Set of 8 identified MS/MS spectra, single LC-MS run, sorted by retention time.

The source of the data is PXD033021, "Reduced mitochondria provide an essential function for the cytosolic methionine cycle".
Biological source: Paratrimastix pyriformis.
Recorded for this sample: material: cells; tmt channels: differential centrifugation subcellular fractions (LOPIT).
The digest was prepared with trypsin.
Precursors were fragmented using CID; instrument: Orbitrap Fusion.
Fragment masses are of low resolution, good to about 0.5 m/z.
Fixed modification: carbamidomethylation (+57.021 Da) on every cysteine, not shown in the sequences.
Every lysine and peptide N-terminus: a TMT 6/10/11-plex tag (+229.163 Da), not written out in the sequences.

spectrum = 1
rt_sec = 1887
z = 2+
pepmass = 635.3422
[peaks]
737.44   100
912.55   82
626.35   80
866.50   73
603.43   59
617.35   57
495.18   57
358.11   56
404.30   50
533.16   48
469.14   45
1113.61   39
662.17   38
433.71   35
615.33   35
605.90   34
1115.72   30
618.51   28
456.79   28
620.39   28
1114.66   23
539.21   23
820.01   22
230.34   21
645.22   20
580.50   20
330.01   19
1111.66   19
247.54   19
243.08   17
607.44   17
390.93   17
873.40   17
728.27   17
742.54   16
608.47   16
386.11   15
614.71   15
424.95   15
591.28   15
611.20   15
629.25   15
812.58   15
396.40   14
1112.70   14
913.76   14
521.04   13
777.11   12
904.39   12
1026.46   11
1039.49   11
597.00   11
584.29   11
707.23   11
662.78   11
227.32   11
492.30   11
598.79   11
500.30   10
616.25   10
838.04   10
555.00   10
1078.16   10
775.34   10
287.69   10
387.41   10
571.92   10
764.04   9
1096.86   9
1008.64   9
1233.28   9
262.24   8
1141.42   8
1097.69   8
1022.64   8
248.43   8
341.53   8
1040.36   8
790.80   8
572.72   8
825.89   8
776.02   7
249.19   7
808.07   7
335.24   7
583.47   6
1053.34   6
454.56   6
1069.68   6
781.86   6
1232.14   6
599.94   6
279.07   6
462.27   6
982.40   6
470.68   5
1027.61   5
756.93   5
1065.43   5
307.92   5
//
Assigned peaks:
* 262.24 = y2 +SR
* 404.30 = y4 +AA
* 533.16 = y5 +E
* 662.17 = y6 +E
* 775.34 = y7 +I
* 912.55 = y8 +H
* 456.79 = y8^2
* 358.11 = b1 +Q
* 495.18 = b2 +H
* 737.44 = b4 +IE
* 866.50 = b5 +E
* 433.71 = b5^2
* 469.14 = b6^2 +A
* 1008.64 = b7 +A
* 645.22 = y6-NH3
* 591.28 = b3-NH3
* 626.35 = parent-H2O^2
Proposed peptides: {"QHIEEAASR": "99%"}
Chemical formula: C50[13C]4H89N16[15N]O18
Calculated monoisotopic mass: 1268.6676 Da
Intensity explained: 40%
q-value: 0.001
Species: Paratrimastix pyriformis
Order not shown by the fragments: S8-R9

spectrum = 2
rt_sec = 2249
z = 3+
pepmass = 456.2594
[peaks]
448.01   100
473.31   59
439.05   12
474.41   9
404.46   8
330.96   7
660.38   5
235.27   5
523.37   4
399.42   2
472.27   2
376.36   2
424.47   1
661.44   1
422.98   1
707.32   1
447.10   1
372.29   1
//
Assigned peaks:
* 523.37 = y2 +FK
* 660.38 = y3 +H
* 330.96 = y3^2
* 448.01 = y5^2 +PH
* 473.31 = b2 +QD
* 439.05 = y5-H2O^2 or y5-NH3^2
* 474.41 = b2+i
* 661.44 = y3+i
Proposed peptides: {"QDPHHFK": "99%"}
Chemical formula: C57[13C]8H97N15[15N]2O15
Calculated monoisotopic mass: 1365.7559 Da
Intensity explained: 89%
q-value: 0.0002
Order not shown by the fragments: Q1-D2, P3-H4, F6-K7

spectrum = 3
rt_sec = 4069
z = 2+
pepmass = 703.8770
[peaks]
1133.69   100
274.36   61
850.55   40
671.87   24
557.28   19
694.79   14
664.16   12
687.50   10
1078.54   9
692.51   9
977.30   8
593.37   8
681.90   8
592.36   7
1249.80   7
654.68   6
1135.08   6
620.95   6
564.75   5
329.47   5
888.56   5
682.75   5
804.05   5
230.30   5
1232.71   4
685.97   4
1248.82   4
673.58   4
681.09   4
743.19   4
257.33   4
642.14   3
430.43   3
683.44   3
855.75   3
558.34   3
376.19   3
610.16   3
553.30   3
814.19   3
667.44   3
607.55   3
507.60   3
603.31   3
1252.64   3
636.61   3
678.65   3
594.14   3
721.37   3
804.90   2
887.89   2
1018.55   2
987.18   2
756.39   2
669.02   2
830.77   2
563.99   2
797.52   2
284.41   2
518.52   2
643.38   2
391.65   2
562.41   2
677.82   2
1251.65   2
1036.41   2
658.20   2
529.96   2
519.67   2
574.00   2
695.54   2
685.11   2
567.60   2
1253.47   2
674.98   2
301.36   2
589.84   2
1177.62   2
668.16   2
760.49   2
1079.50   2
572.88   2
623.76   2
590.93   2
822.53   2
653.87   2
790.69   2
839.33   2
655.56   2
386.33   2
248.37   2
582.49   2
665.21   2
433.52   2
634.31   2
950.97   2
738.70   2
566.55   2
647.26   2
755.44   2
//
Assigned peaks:
* 274.36 = y2 +VR
* 557.28 = y5 +PAD
* 977.30 = y9
* 1078.54 = y10 +T
* 329.47 = b1 +V
* 430.43 = b2 +T
* 593.37 = b3 +Y
* 664.16 = b4 +A
* 721.37 = b5 +G
* 850.55 = b6 +E
* 1018.55 = b8 +PA
* 1133.69 = b9 +D
* 1232.71 = b10 +V
* 797.52 = y8-NH3
* 694.79 = parent-H2O^2
* 558.34 = y5+i
* 665.21 = b4+i
* 1079.50 = y10+i
Proposed peptides: {"VTYAGEPADVR": "99%"}
Chemical formula: C59[13C]4H100N15[15N]O20
Calculated monoisotopic mass: 1405.7404 Da
Intensity explained: 53%
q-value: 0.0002
Species: Paratrimastix pyriformis
Order not shown by the fragments: P7-A8

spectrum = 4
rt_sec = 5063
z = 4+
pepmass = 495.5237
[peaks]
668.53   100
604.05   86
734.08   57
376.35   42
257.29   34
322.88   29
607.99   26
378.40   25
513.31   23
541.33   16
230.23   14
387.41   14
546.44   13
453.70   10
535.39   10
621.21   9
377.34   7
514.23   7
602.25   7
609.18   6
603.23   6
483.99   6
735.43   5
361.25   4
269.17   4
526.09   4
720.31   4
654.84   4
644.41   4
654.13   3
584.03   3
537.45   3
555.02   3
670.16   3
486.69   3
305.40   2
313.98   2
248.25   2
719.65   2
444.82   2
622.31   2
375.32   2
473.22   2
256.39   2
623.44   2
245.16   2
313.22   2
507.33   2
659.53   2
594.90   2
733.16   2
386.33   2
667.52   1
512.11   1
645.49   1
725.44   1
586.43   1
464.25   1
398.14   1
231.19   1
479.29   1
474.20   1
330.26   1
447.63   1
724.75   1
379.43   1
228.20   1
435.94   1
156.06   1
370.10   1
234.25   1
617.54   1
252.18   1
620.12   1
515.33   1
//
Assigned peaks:
* 376.35 = y1 +K
* 513.31 = y2 +H
* 257.29 = y2^2
* 644.41 = y3 +M
* 322.88 = y3^2
* 387.41 = y4^2 +E
* 444.82 = y5^2 +D
* 453.70 = y7^3 +LK
* 361.25 = b1 +M
* 621.21 = b3 +ME
* 546.44 = b5^2 +LK
* 604.05 = b6^2 +D
* 668.53 = b7^2 +E
* 734.08 = b8^2 +M
* 535.39 = b9^3 +H
* 377.34 = y1+i
* 514.23 = y2+i
* 622.31 = b3+i
* 645.49 = y3+i
Proposed peptides: {"MMELKDEMHK": "99%"}
Chemical formula: C77[13C]12H150N17[15N]3O23S3
Calculated monoisotopic mass: 1978.0658 Da
Intensity explained: 69%
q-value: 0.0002
Species: Paratrimastix pyriformis
Order not shown by the fragments: M2-E3, L4-K5

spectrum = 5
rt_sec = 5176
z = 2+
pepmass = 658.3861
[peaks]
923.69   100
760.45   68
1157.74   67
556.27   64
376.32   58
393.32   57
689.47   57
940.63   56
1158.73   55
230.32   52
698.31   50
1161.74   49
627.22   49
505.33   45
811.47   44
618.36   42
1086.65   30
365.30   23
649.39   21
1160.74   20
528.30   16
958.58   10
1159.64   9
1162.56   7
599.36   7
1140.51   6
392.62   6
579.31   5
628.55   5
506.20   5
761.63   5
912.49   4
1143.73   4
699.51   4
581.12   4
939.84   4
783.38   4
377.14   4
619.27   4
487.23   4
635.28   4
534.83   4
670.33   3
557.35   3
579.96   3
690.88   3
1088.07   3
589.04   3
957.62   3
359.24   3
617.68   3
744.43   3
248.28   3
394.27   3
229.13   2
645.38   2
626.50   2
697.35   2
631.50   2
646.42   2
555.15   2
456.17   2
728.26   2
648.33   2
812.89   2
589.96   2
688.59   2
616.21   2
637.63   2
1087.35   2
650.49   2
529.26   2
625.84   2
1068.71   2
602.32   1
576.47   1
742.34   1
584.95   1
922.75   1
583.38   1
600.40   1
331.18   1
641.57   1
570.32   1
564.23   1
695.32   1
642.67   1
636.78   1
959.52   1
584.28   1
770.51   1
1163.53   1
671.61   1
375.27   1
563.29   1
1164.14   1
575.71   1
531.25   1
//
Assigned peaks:
* 376.32 = y1 +K
* 505.33 = y2 +E
* 618.36 = y3 +L
* 689.47 = y4 +A
* 760.45 = y5 +A
* 923.69 = y6 +Y
* 393.32 = b1 +Y
* 556.27 = b2 +Y
* 627.22 = b3 +A
* 698.31 = b4 +A
* 811.47 = b5 +L
* 940.63 = b6 +E
* 359.24 = y1-NH3
* 487.23 = y2-H2O
* 365.30 = a1
* 528.30 = a2
* 599.36 = a3
* 912.49 = a6
* 649.39 = parent-H2O^2
* 377.14 = y1+i
* 394.27 = b1+i
* 506.20 = y2+i
* 557.35 = b2+i
* 619.27 = y3+i
* 699.51 = b4+i
* 761.63 = y5+i
Proposed peptides: {"YYAALEK": "99%"}
Chemical formula: C57[13C]8H100N10[15N]2O16
Calculated monoisotopic mass: 1314.7589 Da
Intensity explained: 64%
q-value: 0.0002
Species: Paratrimastix pyriformis
Order not shown by the fragments: none

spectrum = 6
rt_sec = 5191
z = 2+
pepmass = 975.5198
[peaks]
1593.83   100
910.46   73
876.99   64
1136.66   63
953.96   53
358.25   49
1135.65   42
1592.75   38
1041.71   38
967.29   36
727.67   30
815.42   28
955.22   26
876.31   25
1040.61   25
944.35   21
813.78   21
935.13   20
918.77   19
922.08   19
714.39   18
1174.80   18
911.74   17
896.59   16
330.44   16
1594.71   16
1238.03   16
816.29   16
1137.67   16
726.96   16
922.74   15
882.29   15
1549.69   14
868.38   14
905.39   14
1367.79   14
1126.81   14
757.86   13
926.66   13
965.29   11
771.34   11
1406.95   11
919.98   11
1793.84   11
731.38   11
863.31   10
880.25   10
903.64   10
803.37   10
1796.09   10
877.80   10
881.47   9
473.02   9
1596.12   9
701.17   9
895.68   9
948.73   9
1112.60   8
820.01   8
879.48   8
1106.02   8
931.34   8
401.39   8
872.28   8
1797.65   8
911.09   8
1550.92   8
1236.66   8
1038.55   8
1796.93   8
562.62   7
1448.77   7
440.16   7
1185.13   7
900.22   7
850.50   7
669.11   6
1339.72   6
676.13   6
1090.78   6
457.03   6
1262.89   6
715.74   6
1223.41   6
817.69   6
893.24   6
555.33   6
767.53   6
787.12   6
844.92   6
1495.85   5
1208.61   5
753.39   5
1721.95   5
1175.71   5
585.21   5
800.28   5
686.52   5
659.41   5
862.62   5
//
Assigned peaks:
* 910.46 = y8
* 1038.55 = y10 +GA
* 1135.65 = y11 +P
* 1236.66 = y12 +T
* 1367.79 = y13 +M
* 1495.85 = y14 +Q
* 1592.75 = y15 +P
* 358.25 = b1 +Q
* 714.39 = b4 +PQM
* 815.42 = b5 +T
* 1040.61 = b8 +PGA
* 1448.77 = b12
* 1549.69 = b13 +T
* 555.33 = a3
* 686.52 = a4
* 816.29 = b5+i
Proposed peptides: {"QPQMTPGAPPLTTPER": "99%"}
Chemical formula: C82[13C]4H141N22[15N]O26S
Calculated monoisotopic mass: 1949.0243 Da
Intensity explained: 23%
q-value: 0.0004
Species: Paratrimastix pyriformis
Order not shown by the fragments: G7-A8, P9-T12, P14-R16

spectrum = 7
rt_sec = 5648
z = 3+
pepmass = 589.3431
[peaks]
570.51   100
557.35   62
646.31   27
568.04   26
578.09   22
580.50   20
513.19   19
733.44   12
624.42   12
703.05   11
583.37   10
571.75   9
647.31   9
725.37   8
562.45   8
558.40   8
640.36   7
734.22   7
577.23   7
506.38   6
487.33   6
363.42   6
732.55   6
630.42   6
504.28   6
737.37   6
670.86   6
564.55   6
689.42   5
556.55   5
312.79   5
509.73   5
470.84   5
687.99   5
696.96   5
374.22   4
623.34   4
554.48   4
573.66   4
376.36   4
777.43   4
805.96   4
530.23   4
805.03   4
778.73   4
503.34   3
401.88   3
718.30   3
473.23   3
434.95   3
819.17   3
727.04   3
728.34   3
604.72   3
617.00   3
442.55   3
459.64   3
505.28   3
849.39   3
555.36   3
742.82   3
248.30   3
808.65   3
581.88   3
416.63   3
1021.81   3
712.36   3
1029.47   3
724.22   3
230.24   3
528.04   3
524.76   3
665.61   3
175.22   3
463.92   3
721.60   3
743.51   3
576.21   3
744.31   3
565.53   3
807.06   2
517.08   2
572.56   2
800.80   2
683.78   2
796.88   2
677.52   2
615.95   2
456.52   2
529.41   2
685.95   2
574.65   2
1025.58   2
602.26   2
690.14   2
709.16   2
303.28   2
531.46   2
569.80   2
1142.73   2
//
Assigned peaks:
* 175.22 = y1 +R
* 303.28 = y2 +Q
* 374.22 = y3 +A
* 487.33 = y4 +L
* 624.42 = y5 +H
* 808.65 = y7 +AL
* 529.41 = b3 +GEL
* 630.42 = b4 +T
* 743.51 = b5 +L
* 1142.73 = b10
* 725.37 = b5-H2O
* 583.37 = parent-H2O^3
Proposed peptides: {"GELTLGGTALHLAQR": "90%"}
Chemical formula: C74[13C]4H133N22[15N]O23
Calculated monoisotopic mass: 1765.0049 Da
Intensity explained: 9%
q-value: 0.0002
Species: Paratrimastix pyriformis
Order not shown by the fragments: G1-L3, G6-T8, A9-L10

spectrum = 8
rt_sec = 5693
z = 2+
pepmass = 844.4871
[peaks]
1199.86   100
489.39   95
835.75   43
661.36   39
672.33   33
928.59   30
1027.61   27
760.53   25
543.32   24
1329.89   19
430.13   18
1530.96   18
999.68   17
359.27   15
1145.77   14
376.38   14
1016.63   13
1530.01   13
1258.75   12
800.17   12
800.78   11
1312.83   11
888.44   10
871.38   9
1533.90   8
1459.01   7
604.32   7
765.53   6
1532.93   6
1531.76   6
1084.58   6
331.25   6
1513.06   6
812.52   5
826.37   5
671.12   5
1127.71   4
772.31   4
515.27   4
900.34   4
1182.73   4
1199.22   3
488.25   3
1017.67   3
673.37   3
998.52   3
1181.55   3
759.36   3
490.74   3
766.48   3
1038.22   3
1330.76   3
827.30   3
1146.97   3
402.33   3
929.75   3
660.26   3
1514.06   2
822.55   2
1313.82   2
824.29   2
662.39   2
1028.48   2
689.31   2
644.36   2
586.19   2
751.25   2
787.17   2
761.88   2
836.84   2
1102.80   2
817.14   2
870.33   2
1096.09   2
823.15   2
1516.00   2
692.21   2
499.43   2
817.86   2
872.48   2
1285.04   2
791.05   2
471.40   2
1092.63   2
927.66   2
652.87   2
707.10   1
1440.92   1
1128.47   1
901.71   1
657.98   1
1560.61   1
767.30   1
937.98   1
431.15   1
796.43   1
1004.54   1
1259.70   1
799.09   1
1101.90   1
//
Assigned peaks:
* 376.38 = y1 +K
* 489.39 = y2 +L
* 604.32 = y3 +D
* 661.36 = y4 +G
* 760.53 = y5 +V
* 888.44 = y6 +Q
* 1016.63 = y7 +Q
* 1145.77 = y8 +E
* 1258.75 = y9 +L
* 1329.89 = y10 +A
* 359.27 = b1 +E
* 430.13 = b2 +A
* 543.32 = b3 +L
* 672.33 = b4 +E
* 928.59 = b6 +QQ
* 1027.61 = b7 +V
* 1084.58 = b8 +G
* 1199.86 = b9 +D
* 1312.83 = b10 +L
* 998.52 = y7-H2O
* 1127.71 = y8-H2O
* 1181.55 = b9-H2O
* 1182.73 = b9-NH3
* 331.25 = a1
* 402.33 = a2
* 515.27 = a3
* 999.68 = y7-NH3 or a7
* 835.75 = parent-H2O^2
* 431.15 = b2+i
* 662.39 = y4+i
* 673.37 = b4+i
* 929.75 = b6+i
* 1017.67 = y7+i
* 1028.48 = b7+i
* 1259.70 = y9+i
* 1313.82 = b10+i
* 1330.76 = y10+i
Proposed peptides: {"EALEQQVGDLK": "99%"}
Chemical formula: C68[13C]8H128N16[15N]2O24
Calculated monoisotopic mass: 1686.9558 Da
Intensity explained: 74%
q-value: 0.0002
Species: Paratrimastix pyriformis
Order not shown by the fragments: none